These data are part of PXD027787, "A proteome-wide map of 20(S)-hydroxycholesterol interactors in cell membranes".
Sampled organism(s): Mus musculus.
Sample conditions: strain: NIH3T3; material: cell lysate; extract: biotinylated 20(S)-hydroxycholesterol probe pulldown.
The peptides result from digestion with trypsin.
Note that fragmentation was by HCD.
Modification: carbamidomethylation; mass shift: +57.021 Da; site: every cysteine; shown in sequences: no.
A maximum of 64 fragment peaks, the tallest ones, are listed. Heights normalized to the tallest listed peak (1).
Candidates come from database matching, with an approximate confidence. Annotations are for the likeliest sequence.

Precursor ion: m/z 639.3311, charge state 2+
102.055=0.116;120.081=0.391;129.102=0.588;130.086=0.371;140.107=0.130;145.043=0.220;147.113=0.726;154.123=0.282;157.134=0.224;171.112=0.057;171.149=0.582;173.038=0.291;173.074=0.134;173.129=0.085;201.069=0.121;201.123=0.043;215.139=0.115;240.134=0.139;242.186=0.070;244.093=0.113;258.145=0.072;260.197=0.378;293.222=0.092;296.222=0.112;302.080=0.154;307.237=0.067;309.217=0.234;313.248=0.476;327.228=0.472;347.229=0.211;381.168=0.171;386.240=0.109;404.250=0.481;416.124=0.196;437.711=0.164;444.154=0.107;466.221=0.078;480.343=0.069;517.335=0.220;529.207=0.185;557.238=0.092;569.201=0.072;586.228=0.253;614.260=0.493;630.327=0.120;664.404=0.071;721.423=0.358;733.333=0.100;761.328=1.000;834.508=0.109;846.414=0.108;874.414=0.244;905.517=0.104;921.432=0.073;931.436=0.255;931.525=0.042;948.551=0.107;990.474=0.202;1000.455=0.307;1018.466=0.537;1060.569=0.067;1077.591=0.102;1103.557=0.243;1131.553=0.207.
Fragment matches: none made
Rank 1: no confident match
Measured neutral mass: 1276.648 Da